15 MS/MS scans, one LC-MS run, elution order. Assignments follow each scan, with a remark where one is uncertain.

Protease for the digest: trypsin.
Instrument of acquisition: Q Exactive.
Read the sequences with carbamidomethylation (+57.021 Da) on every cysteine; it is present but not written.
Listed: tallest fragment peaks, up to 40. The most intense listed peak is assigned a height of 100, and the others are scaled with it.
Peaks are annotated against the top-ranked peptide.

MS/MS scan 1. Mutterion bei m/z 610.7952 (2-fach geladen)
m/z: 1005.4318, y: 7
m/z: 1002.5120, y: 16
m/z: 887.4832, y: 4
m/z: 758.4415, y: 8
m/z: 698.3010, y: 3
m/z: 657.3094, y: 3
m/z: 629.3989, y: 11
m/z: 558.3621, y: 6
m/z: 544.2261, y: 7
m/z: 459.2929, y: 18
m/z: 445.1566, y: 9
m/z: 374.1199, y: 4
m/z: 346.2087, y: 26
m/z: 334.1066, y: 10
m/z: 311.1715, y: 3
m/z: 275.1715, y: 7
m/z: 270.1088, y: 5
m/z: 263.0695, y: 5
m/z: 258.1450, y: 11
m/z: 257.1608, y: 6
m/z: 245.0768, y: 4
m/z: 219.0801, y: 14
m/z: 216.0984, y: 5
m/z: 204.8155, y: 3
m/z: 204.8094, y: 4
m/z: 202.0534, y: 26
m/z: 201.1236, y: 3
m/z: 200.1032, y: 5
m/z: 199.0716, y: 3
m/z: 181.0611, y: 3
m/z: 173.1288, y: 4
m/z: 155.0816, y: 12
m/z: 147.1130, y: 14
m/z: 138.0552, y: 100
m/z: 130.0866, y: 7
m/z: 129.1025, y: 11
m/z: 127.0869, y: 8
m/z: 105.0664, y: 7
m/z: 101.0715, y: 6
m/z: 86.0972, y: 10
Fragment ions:
86.0972 → Imm-L/I
101.0715 → Imm-Q
129.1025 → y1-H2O
130.0866 → y1-NH3
147.1130 → y1
155.0816 → b2-CH4SO
219.0801 → b2
257.1608 → y2-H2O
258.1450 → y2-NH3
270.1088 → b3-CH4SO
275.1715 → y2
334.1066 → b3
346.2087 → y3
374.1199 → internal-DEE
445.1566 → internal-DEEA
459.2929 → y4
558.3621 → y5
629.3989 → y6
698.3010 → b7-CH4SO
758.4415 → y7
887.4832 → y8
1002.5120 → y9
Match: AM[Oxidation]DEEAVIAQK (very strong, 99%)
Elemental formula: C50H85N13O20S | Measured neutral mass: 1219.576 Da

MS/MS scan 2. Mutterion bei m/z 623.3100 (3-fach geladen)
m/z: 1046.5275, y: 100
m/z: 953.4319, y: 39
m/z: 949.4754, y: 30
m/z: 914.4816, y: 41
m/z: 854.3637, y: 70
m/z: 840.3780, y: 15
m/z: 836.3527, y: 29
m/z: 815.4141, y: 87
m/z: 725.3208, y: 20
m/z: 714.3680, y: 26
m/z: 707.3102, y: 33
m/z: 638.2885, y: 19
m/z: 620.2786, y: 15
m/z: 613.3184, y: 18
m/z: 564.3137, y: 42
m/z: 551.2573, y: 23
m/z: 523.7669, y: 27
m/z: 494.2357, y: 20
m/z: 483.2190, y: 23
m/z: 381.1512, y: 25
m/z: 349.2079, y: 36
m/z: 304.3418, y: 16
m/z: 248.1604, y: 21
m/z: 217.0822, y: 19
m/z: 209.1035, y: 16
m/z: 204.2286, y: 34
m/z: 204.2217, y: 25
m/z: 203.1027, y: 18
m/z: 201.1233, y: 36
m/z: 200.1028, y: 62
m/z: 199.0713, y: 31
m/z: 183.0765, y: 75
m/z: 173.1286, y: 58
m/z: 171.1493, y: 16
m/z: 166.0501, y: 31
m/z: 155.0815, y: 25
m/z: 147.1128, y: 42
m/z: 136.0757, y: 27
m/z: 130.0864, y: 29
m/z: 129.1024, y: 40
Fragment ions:
129.1024 → y1-H2O
130.0864 → y1-NH3
136.0757 → Imm-Y
147.1128 → y1
173.1286 → internal-VT-CO
199.0713 → internal-SE-H2O
201.1233 → internal-VT
203.1027 → internal-TT
209.1035 → b2
217.0822 → internal-SE
248.1604 → y2
349.2079 → y3
381.1512 → b4
494.2357 → b5
551.2573 → b6
613.3184 → y5
620.2786 → b7-H2O
638.2885 → b7
707.3102 → b8-H2O
714.3680 → y6
725.3208 → b8
815.4141 → y7
836.3527 → b9-H2O
854.3637 → b9
914.4816 → y8
953.4319 → b10
Match: HAGDLGSSEVVTTTYTTK at M+1 (very strong, 99%)
Elemental formula: C79H127N21O31 | Measured neutral mass: 1866.908 Da (M+1 peak)

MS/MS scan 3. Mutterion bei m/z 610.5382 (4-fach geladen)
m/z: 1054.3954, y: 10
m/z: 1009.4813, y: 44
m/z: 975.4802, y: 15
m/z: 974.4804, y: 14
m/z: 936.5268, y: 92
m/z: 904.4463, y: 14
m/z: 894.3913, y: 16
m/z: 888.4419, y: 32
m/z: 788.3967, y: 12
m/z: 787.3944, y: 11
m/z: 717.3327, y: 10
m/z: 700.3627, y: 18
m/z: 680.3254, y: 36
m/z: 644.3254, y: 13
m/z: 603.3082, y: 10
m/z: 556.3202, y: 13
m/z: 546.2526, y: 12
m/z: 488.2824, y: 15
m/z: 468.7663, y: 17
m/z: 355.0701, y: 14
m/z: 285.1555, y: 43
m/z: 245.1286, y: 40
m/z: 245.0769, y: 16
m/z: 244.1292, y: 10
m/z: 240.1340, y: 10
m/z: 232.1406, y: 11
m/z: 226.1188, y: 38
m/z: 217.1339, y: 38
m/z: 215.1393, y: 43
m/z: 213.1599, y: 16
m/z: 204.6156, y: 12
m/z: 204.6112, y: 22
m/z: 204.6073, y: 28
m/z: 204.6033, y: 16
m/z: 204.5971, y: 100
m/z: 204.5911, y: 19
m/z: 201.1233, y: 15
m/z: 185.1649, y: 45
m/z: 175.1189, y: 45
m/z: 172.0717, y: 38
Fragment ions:
175.1189 → y1
488.2824 → y4
603.3082 → y5
700.3627 → y6
717.3327 → b20³⁺
787.3944 → y7
888.4419 → y8
894.3913 → b8
Match: GLHDQVDELGN[Deamidated]EDKTSPDVVDR (strong, 85%) / something unlisted (very weak, 15%)
Elemental formula: C100H159N29O42 | Measured neutral mass: 2438.124 Da

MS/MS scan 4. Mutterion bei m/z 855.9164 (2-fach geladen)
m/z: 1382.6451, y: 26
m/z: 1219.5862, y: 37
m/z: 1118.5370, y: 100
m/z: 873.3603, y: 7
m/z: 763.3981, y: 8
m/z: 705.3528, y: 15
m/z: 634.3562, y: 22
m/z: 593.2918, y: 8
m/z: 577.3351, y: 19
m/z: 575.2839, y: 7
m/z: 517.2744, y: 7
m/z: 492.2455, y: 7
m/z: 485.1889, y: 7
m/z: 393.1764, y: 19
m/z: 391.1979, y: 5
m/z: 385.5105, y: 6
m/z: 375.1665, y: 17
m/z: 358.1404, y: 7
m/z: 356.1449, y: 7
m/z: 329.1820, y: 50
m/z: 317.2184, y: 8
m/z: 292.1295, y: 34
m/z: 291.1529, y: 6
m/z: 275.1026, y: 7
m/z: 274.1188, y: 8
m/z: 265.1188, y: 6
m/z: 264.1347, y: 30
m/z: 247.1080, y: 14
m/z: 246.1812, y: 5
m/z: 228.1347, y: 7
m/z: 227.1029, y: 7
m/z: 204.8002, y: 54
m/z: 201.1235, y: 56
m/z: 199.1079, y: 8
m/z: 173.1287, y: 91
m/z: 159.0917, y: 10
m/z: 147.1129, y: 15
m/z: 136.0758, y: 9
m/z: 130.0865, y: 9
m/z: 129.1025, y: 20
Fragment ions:
129.1025 → y1-H2O
130.0865 → y1-NH3
136.0758 → Imm-Y
147.1129 → y1
173.1287 → a2
199.1079 → internal-TP
201.1235 → b2
227.1029 → internal-PE
228.1347 → internal-VQ
246.1812 → y2
247.1080 → internal-YT-H2O
264.1347 → internal-QY-CO
265.1188 → internal-YT
292.1295 → internal-QY
317.2184 → y3
329.1820 → b3
356.1449 → internal-PEE
375.1665 → internal-QYT-H2O
391.1979 → internal-VQY
393.1764 → internal-QYT
485.1889 → internal-PEEE
492.2455 → b4
575.2839 → b5-H2O
577.3351 → y5
593.2918 → b5
634.3562 → y6
763.3981 → y7
1118.5370 → y10
1219.5862 → y11
1382.6451 → y12
Match: TVQYTPEEEGPYAVK (very strong, 99%)
Elemental formula: C77H115N17O27 | Measured neutral mass: 1709.818 Da

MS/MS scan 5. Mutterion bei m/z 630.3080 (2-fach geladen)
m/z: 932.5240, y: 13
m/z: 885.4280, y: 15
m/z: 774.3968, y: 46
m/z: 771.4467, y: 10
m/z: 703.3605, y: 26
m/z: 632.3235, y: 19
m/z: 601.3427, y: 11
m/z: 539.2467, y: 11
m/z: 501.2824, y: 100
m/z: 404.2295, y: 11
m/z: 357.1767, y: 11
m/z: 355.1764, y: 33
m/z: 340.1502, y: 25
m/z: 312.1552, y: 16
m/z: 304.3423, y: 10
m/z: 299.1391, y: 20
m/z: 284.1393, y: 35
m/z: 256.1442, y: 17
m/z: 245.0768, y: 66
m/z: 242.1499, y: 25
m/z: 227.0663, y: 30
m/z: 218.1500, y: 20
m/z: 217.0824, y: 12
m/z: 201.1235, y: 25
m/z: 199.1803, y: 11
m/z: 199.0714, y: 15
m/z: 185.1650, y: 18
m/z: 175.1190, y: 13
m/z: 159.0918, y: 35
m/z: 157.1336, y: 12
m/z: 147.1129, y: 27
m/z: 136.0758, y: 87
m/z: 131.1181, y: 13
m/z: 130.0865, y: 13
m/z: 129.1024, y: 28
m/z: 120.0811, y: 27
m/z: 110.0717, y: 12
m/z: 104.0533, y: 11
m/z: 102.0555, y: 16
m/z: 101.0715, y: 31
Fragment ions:
101.0715 → Imm-Q
102.0555 → a1
104.0533 → Imm-M
129.1024 → y1-H2O
130.0865 → y1-NH3
147.1129 → y1
159.0918 → Imm-W
201.1235 → y2-NH3
217.0824 → a2
218.1500 → y2
227.0663 → b2-H2O
242.1499 → internal-LQ
245.0768 → b2
256.1442 → internal-PW-CO
284.1393 → internal-PW
340.1502 → b3-H2O
355.1764 → internal-PWA
357.1767 → internal-DLQ
404.2295 → y3
501.2824 → y4
539.2467 → b5-H2O
632.3235 → y5
703.3605 → y6
774.3968 → y7
885.4280 → y8-NH3
Match: EDLQAAMPWAK (moderate, 75%) / something unlisted (very weak, 25%)
Measured neutral mass: 1258.601 Da

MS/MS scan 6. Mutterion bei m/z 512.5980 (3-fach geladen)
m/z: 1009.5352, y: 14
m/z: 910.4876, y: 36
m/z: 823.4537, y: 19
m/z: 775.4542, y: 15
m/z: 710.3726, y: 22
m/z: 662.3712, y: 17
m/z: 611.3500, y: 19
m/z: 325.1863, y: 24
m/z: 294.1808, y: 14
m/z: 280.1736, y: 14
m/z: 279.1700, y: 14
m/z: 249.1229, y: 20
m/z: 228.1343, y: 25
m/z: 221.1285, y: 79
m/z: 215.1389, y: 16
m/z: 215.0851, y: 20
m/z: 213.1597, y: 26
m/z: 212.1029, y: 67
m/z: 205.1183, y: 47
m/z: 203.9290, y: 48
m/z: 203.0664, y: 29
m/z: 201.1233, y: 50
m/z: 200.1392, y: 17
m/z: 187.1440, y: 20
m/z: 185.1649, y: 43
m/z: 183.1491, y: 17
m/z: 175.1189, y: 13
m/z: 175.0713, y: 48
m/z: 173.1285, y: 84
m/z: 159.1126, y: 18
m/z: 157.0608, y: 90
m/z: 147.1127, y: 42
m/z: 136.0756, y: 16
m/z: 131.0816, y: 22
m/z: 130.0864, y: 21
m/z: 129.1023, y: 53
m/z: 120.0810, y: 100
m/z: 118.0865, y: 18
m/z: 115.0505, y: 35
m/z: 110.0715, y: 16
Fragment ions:
120.0810 → Imm-F
129.1023 → y1-H2O
130.0864 → y1-NH3
147.1127 → y1
175.0713 → a2
203.0664 → b2
294.1808 → y2
325.1863 → internal-PNL
1009.5352 → y8
Match: SDPNLVDKIEMFK (strong, 90%)
Elemental formula: C68H110N16O22S | Measured neutral mass: 1534.772 Da

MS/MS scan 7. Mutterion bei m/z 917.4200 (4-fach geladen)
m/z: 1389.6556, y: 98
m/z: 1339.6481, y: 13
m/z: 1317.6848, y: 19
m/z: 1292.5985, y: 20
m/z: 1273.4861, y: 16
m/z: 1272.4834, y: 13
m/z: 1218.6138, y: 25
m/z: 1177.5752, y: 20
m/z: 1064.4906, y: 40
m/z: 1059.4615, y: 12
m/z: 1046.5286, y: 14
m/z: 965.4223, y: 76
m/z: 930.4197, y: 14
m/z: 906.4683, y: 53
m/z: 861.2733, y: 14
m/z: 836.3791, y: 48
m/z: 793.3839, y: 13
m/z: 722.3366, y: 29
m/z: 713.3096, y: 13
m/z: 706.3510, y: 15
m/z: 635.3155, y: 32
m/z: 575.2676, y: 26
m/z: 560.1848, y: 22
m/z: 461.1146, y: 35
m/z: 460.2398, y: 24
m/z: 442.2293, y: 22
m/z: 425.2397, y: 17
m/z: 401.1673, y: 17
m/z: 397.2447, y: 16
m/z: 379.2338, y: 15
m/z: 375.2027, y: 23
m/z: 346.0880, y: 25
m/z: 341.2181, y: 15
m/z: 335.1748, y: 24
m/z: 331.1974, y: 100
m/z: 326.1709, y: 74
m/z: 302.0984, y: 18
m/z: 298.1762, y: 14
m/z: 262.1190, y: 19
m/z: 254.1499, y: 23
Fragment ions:
254.1499 → b3-H2O
262.1190 → internal-NF
302.0984 → internal-GED
326.1709 → internal-PDL
331.1974 → y3
346.0880 → internal-DDD
401.1673 → internal-VGED
425.2397 → internal-VPDL
442.2293 → y4-H2O
460.2398 → y4
461.1146 → internal-DDDD
575.2676 → y5
635.3155 → internal-PDVSHV
722.3366 → y6
836.3791 → y7
906.4683 → b9
965.4223 → y8
1064.4906 → y9
1177.5752 → y10
1218.6138 → b13
1292.5985 → y11
1317.6848 → b14
1389.6556 → y12
Match: ISAPDVSHVPSGAVGEDVDDDDVPDLVENFDEPSK at M+1 (strong, 90%)
Elemental formula: C156H237N39O63 | Measured neutral mass: 3665.651 Da (M+1 peak)

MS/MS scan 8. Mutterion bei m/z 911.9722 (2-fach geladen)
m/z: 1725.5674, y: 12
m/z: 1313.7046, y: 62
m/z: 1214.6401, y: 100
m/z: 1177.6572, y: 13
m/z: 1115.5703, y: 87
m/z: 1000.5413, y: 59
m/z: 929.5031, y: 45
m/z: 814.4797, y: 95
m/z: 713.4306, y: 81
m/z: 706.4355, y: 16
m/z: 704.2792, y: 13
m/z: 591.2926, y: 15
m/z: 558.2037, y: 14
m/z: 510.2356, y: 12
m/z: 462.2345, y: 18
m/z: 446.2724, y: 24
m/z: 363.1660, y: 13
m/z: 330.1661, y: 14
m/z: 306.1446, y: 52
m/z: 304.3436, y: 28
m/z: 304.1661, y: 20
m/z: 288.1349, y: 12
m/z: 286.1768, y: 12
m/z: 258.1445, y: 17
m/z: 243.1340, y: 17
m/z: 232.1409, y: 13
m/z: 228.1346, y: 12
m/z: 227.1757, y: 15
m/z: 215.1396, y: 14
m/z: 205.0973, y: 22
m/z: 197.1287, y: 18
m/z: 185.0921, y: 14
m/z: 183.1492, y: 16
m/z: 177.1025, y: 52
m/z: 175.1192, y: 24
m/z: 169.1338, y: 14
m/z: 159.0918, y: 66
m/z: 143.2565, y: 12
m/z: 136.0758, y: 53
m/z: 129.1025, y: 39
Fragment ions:
175.1192 → y1
177.1025 → a2
197.1287 → internal-IT-H2O
205.0973 → b2
215.1396 → internal-IT
232.1409 → y2
288.1349 → b3-H2O
304.1661 → internal-GFV
306.1446 → b3
363.1660 → b4
446.2724 → y4
510.2356 → b5
591.2926 → b6-H2O
713.4306 → y7
814.4797 → y8
929.5031 → y9
1000.5413 → y10
1115.5703 → y11
1214.6401 → y12
1313.7046 → y13
Match: GFTGFVVDAN[Deamidated]TPGITLGR (very strong, 99%)
Elemental formula: C82H127N21O26 | Measured neutral mass: 1821.930 Da

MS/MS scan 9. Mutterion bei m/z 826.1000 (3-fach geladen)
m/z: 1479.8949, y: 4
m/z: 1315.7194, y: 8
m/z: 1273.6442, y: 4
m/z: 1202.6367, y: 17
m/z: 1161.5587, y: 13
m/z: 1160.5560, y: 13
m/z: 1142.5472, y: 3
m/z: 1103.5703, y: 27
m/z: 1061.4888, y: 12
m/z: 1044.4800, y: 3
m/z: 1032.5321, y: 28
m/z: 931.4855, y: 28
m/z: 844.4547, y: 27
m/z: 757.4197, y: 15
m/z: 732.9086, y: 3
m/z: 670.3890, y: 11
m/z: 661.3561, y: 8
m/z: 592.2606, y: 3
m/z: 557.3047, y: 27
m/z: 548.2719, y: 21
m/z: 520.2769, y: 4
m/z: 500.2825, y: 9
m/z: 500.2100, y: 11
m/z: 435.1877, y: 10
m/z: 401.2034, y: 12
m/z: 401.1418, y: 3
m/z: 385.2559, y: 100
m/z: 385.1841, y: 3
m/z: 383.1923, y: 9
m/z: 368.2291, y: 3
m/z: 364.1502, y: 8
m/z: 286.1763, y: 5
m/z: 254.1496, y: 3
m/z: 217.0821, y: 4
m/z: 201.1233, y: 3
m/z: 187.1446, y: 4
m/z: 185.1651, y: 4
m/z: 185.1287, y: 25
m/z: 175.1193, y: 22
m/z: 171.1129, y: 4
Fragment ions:
171.1129 → internal-VA
175.1193 → y1
185.1287 → b2
201.1233 → internal-SI
217.0821 → internal-TD
286.1763 → b3
364.1502 → internal-TDF
368.2291 → y3-NH3
383.1923 → b4-H2O
385.2559 → y3
401.2034 → b4
500.2825 → y4
520.2769 → a5
548.2719 → b5
557.3047 → y5
661.3561 → b6
670.3890 → y6
757.4197 → y7
844.4547 → y8
931.4855 → y9
1032.5321 → y10
1061.4888 → b11
1103.5703 → y11
1142.5472 → b12-H2O
1160.5560 → b12
1161.5587 → b12 13C
1202.6367 → y12
1273.6442 → b13
1315.7194 → y13
Match: AITDFIDGGGNVLVATSSSIGDPIR at M+1 (very strong, 99%)
Elemental formula: C107H175N29O38 | Measured neutral mass: 2475.278 Da (M+1 peak)

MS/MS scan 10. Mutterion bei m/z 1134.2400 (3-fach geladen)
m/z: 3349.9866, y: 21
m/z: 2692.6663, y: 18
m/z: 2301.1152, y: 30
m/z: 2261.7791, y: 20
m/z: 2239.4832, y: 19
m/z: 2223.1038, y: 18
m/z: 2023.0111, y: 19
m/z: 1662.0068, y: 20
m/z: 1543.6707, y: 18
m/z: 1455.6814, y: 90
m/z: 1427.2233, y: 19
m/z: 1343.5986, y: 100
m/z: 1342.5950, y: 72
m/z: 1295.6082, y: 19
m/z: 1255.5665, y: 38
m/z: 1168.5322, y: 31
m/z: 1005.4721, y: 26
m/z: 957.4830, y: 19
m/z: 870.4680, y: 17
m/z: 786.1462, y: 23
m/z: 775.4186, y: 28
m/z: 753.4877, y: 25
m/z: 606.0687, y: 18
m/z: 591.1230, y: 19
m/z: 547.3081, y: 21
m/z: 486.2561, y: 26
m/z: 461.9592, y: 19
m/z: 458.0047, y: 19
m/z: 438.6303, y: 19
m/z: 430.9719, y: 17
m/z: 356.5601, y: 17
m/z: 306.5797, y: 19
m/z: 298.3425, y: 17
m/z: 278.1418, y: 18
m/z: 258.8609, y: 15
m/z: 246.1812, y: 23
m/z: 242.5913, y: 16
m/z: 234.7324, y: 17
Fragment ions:
246.1812 → y2
547.3081 → y5
753.4877 → b7
775.4186 → y7
1005.4721 → y9
1168.5322 → y10
1255.5665 → y11
1342.5950 → y12
1343.5986 → y12 13C
1455.6814 → y13
Match: TLTKPLVSFDTLNAASGEVLSSYDDLDSDVVK at M+1 (moderate, 80%) / TLTKPLVSFDTLN[Deamidated]AASGEVLSSYDDLDSDVVK (very weak, 5%)
Measured neutral mass: 3399.698 Da (M+1 peak)

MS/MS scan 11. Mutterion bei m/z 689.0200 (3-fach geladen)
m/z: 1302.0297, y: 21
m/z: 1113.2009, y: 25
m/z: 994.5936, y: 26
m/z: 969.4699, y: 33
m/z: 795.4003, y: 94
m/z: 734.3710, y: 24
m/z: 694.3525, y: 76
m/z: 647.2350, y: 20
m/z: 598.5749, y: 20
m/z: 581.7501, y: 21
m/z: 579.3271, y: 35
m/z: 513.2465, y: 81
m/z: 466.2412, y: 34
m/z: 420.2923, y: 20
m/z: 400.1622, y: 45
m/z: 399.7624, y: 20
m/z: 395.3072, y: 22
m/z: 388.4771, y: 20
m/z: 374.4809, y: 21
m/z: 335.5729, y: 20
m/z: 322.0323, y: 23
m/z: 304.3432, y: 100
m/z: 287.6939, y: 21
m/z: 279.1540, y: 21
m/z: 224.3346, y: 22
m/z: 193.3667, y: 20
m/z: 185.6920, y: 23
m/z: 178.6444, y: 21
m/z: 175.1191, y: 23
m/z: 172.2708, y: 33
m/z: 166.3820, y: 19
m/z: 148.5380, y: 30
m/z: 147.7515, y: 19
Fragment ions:
175.1191 → y1
400.1622 → b3
466.2412 → y4
513.2465 → b4
579.3271 → y5
694.3525 → y6
795.4003 → y7
969.4699 → b8
Match: DFHIILDDVSITDLSFGR at M+2 (strong, 90%)
Elemental formula: C93H143N23O30 | Measured neutral mass: 2064.038 Da (M+2 peak)

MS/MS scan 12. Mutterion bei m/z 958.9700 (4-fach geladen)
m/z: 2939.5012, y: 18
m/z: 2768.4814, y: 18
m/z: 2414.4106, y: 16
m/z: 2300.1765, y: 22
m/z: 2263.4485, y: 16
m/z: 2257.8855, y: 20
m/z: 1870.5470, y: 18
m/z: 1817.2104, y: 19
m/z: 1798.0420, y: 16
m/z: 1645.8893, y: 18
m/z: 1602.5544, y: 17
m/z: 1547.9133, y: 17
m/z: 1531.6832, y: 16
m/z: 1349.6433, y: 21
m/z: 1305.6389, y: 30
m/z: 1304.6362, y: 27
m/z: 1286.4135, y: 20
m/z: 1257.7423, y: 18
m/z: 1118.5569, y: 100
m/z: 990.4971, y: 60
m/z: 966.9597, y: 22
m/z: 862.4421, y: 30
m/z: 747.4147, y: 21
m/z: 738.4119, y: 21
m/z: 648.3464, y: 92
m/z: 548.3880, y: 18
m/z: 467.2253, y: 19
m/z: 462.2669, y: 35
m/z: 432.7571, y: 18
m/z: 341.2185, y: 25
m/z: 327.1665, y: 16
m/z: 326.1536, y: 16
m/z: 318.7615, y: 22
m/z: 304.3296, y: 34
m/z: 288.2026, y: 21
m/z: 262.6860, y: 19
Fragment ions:
288.2026 → y2
326.1536 → internal-PPM
462.2669 → y4
648.3464 → y5
738.4119 → b8
747.4147 → y6
862.4421 → y7
990.4971 → y8
1118.5569 → y10
1304.6362 → y11
1305.6389 → y11 13C
Match: SNGLGPVLSGNTAFPVINCPPMSSQWGAQDVWSSLR at M+3 (strong, 90%)
Elemental formula: C168H257N47O52S2 | Measured neutral mass: 3831.851 Da (M+3 peak)

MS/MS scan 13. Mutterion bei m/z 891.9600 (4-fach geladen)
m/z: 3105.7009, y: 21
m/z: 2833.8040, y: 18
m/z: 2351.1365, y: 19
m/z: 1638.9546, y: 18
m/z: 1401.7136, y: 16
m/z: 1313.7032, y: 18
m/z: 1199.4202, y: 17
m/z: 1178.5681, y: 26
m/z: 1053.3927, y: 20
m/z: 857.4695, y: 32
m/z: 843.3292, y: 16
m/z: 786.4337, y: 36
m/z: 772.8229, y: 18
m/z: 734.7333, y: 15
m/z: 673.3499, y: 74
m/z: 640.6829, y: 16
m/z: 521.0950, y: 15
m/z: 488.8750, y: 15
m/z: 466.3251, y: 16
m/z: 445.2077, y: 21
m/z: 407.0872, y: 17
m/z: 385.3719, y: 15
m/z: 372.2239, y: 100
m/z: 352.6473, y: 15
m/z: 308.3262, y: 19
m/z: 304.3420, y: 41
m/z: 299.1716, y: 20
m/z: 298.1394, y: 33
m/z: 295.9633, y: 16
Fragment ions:
298.1394 → internal-EPA
299.1716 → internal-NAL
372.2239 → y4
445.2077 → internal-PAEF
673.3499 → y7
786.4337 → y8
857.4695 → y9
1178.5681 → b13
1313.7032 → y15
Match: AYGSGLSSGIVGEPAEFTVNALEAGSGALALSVDGPAK at M+2 (weak, 60%) / something unlisted (weak, 40%)
Measured neutral mass: 3563.811 Da (M+2 peak)

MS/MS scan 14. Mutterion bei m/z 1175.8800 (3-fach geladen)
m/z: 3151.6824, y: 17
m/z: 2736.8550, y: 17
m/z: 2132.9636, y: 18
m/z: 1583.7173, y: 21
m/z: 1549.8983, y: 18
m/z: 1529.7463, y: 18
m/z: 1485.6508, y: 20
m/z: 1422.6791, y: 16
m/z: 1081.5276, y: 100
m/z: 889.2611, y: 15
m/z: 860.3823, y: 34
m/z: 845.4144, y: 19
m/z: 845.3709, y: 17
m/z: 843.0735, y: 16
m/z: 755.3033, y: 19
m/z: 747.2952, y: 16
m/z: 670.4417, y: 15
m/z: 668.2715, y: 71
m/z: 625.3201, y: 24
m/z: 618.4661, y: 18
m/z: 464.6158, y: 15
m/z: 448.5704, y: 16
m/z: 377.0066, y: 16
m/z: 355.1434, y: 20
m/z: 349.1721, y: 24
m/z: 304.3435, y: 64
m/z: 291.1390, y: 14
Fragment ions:
349.1721 → y3
355.1434 → internal-PPC
625.3201 → y5
668.2715 → internal-PPCPTD
747.2952 → b6
860.3823 → b7
1081.5276 → y9
Match: TEQECVIPPCPTDSFPGLWEVPMIDYIDSK at M+2 (weak, 60%) / something unlisted (weak, 40%)
Measured neutral mass: 3524.618 Da (M+2 peak)

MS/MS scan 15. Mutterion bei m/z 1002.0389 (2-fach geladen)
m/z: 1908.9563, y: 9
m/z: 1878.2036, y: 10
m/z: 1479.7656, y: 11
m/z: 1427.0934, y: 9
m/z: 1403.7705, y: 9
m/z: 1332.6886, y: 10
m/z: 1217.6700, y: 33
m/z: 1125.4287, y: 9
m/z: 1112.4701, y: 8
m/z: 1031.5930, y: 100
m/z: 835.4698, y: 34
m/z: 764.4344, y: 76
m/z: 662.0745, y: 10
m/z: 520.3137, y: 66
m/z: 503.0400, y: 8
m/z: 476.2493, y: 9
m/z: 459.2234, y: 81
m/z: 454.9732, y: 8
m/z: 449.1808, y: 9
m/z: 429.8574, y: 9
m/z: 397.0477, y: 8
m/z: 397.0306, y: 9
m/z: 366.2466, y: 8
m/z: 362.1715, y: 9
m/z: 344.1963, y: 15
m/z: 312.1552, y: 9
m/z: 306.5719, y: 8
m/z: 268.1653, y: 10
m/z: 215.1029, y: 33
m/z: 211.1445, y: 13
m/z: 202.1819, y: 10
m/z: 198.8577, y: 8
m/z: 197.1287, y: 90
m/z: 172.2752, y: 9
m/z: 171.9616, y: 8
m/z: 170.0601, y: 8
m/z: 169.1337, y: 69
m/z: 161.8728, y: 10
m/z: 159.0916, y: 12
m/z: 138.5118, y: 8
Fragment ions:
159.0916 → Imm-W
169.1337 → internal-PV-CO
197.1287 → internal-PV
211.1445 → internal-IP
215.1029 → b2
268.1653 → internal-PVA
344.1963 → internal-PVF
362.1715 → internal-VFD
449.1808 → internal-FDW
459.2234 → internal-PVFD
520.3137 → y4
764.4344 → y6
835.4698 → y7
1031.5930 → y9
1217.6700 → y10
1332.6886 → y11
1479.7656 → y12
Match: VN[Deamidated]IPVFDWPVAPFPYLK (strong, 90%)
Elemental formula: C102H143N19O23 | Measured neutral mass: 2002.063 Da